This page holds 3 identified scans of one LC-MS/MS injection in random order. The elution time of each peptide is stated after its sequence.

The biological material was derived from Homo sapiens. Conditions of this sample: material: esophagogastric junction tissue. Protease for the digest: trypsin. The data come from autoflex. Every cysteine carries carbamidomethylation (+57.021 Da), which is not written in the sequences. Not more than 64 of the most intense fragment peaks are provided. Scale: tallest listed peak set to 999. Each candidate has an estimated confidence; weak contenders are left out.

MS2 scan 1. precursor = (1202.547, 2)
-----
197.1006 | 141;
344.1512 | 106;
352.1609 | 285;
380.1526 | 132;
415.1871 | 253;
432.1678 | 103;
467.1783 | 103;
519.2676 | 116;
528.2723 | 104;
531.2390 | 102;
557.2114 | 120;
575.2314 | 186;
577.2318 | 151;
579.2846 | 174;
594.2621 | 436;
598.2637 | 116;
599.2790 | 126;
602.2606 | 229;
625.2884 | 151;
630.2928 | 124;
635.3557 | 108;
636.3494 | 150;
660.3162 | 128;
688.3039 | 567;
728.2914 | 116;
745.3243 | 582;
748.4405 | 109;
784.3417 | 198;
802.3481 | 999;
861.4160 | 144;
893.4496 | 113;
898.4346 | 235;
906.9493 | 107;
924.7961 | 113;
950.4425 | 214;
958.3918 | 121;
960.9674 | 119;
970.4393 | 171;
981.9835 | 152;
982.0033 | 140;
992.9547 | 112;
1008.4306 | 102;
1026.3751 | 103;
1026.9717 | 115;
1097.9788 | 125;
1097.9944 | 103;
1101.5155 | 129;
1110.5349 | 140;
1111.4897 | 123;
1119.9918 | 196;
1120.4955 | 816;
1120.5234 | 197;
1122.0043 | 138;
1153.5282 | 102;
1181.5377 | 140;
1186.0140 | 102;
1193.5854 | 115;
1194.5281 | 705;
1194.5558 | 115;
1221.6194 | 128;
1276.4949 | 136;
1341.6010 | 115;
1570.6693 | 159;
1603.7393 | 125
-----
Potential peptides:
1. QQSACIGGPPNACLDQLQNWF | firm
Fragment matches:
-----
197.1006 | 141 [?];
344.1512 | 106 [b3];
352.1609 | 285 [y2];
380.1526 | 132 [?];
415.1871 | 253 [b4];
432.1678 | 103 [?];
467.1783 | 103 [?];
519.2676 | 116 [?];
528.2723 | 104 [?];
531.2390 | 102 [?];
557.2114 | 120 [b5-H2O];
575.2314 | 186 [b5];
577.2318 | 151 [y4-NH3];
579.2846 | 174 [?];
594.2621 | 436 [y4];
598.2637 | 116 [?];
599.2790 | 126 [?];
602.2606 | 229 [?];
625.2884 | 151 [?];
630.2928 | 124 [?];
635.3557 | 108 [?];
636.3494 | 150 [?];
660.3162 | 128 [?];
688.3039 | 567 [b6];
728.2914 | 116 [b7-NH3];
745.3243 | 582 [b7];
748.4405 | 109 [?];
784.3417 | 198 [b8-H2O];
802.3481 | 999 [b8];
861.4160 | 144 [?];
893.4496 | 113 [?];
898.4346 | 235 [?];
906.9493 | 107 [?];
924.7961 | 113 [?];
950.4425 | 214 [y7];
958.3918 | 121 [?];
960.9674 | 119 [?];
970.4393 | 171 [?];
981.9835 | 152 [?];
982.0033 | 140 [?];
992.9547 | 112 [?];
1008.4306 | 102 [?];
1026.3751 | 103 [?];
1026.9717 | 115 [?];
1097.9788 | 125 [?];
1097.9944 | 103 [?];
1101.5155 | 129 [?];
1110.5349 | 140 [?];
1111.4897 | 123 [?];
1119.9918 | 196 [?];
1120.4955 | 816 [?];
1120.5234 | 197 [?];
1122.0043 | 138 [?];
1153.5282 | 102 [a12];
1181.5377 | 140 [b12];
1186.0140 | 102 [?];
1193.5854 | 115 [?];
1194.5281 | 705 [?];
1194.5558 | 115 [?];
1221.6194 | 128 [?];
1276.4949 | 136 [?];
1341.6010 | 115 [?];
1570.6693 | 159 [?];
1603.7393 | 125 [?]
-----
Retention time: 83.0 min

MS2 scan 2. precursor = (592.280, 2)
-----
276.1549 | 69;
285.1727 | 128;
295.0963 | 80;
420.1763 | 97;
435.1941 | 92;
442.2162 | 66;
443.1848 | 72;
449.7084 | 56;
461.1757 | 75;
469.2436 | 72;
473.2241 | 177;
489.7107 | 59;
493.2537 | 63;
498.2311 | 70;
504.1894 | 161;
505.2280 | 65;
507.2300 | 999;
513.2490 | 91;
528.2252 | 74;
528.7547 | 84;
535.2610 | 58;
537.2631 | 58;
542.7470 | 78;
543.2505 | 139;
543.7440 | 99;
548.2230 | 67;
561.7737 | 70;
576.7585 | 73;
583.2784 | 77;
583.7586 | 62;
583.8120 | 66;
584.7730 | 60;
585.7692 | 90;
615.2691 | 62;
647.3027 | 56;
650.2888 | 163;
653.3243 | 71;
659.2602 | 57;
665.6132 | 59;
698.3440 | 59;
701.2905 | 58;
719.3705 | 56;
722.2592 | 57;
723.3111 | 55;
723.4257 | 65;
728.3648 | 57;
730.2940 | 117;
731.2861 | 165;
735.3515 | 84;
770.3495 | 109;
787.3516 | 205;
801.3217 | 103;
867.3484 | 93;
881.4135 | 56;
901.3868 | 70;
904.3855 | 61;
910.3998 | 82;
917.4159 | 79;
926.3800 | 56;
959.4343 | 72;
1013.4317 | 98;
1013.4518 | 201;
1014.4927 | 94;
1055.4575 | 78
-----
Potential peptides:
1. VAPEHHNDHK | firm
Fragment matches:
-----
276.1549 | 69 [?];
285.1727 | 128 [?];
295.0963 | 80 [?];
420.1763 | 97 [?];
435.1941 | 92 [int(APEH)];
442.2162 | 66 [?];
443.1848 | 72 [?];
449.7084 | 56 [?];
461.1757 | 75 [?];
469.2436 | 72 [?];
473.2241 | 177 [?];
489.7107 | 59 [?];
493.2537 | 63 [?];
498.2311 | 70 [y8-H2O++];
504.1894 | 161 [int(HHND)];
505.2280 | 65 [?];
507.2300 | 999 [y8++];
513.2490 | 91 [y4];
528.2252 | 74 [?];
528.7547 | 84 [?];
535.2610 | 58 [?];
537.2631 | 58 [?];
542.7470 | 78 [y9++];
543.2505 | 139 [?];
543.7440 | 99 [?];
548.2230 | 67 [?];
561.7737 | 70 [?];
576.7585 | 73 [?];
583.2784 | 77 [precursor-H2O++];
583.7586 | 62 [?];
583.8120 | 66 [?];
584.7730 | 60 [?];
585.7692 | 90 [?];
615.2691 | 62 [?];
647.3027 | 56 [?];
650.2888 | 163 [y5];
653.3243 | 71 [b6-H2O];
659.2602 | 57 [?];
665.6132 | 59 [?];
698.3440 | 59 [?];
701.2905 | 58 [?];
719.3705 | 56 [?];
722.2592 | 57 [?];
723.3111 | 55 [?];
723.4257 | 65 [?];
728.3648 | 57 [?];
730.2940 | 117 [?];
731.2861 | 165 [?];
735.3515 | 84 [?];
770.3495 | 109 [?];
787.3516 | 205 [y6];
801.3217 | 103 [?];
867.3484 | 93 [?];
881.4135 | 56 [?];
901.3868 | 70 [?];
904.3855 | 61 [?];
910.3998 | 82 [?];
917.4159 | 79 [?];
926.3800 | 56 [?];
959.4343 | 72 [?];
1013.4317 | 98 [?];
1013.4518 | 201 [y8];
1014.4927 | 94 [?];
1055.4575 | 78 [?]
-----
Retention time: 7.6 min

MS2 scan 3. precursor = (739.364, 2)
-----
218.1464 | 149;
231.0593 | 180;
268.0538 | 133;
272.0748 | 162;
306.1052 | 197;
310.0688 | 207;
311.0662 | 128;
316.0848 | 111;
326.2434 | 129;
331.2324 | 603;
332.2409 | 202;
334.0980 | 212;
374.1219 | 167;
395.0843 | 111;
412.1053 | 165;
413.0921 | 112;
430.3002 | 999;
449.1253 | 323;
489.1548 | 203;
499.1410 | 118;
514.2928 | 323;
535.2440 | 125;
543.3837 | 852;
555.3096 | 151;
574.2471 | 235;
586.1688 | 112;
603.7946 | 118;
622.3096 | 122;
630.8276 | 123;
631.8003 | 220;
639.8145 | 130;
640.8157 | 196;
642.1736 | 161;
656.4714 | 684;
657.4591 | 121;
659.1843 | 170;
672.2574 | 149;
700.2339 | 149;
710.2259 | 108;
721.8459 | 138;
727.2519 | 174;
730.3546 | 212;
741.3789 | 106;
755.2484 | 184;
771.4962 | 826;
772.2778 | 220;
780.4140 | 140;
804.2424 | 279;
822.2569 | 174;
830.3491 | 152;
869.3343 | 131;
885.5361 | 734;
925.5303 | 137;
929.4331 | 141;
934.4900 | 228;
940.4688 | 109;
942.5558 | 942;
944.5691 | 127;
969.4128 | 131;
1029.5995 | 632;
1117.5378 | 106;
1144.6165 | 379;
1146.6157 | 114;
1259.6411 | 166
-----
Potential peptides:
1. W[Dioxidation]DDSGNDIIVLAK | good
Fragment matches:
-----
218.1464 | 149 [y2];
231.0593 | 180 [int(DD)];
268.0538 | 133 [?];
272.0748 | 162 [?];
306.1052 | 197 [a2];
310.0688 | 207 [?];
311.0662 | 128 [?];
316.0848 | 111 [?];
326.2434 | 129 [int(IIV)];
331.2324 | 603 [y3];
332.2409 | 202 [?];
334.0980 | 212 [b2];
374.1219 | 167 [?];
395.0843 | 111 [?];
412.1053 | 165 [?];
413.0921 | 112 [?];
430.3002 | 999 [y4];
449.1253 | 323 [b3];
489.1548 | 203 [?];
499.1410 | 118 [?];
514.2928 | 323 [?];
535.2440 | 125 [?];
543.3837 | 852 [y5];
555.3096 | 151 [?];
574.2471 | 235 [?];
586.1688 | 112 [?];
603.7946 | 118 [?];
622.3096 | 122 [?];
630.8276 | 123 [?];
631.8003 | 220 [?];
639.8145 | 130 [?];
640.8157 | 196 [?];
642.1736 | 161 [?];
656.4714 | 684 [y6];
657.4591 | 121 [?];
659.1843 | 170 [?];
672.2574 | 149 [?];
700.2339 | 149 [?];
710.2259 | 108 [?];
721.8459 | 138 [?];
727.2519 | 174 [?];
730.3546 | 212 [precursor-H2O++];
741.3789 | 106 [?];
755.2484 | 184 [?];
771.4962 | 826 [y7];
772.2778 | 220 [?];
780.4140 | 140 [?];
804.2424 | 279 [b7-H2O];
822.2569 | 174 [b7];
830.3491 | 152 [?];
869.3343 | 131 [?];
885.5361 | 734 [y8];
925.5303 | 137 [y9-NH3];
929.4331 | 141 [?];
934.4900 | 228 [?];
940.4688 | 109 [?];
942.5558 | 942 [y9];
944.5691 | 127 [?];
969.4128 | 131 [?];
1029.5995 | 632 [y10];
1117.5378 | 106 [?];
1144.6165 | 379 [y11];
1146.6157 | 114 [?];
1259.6411 | 166 [y12]
-----
Retention time: 50.6 min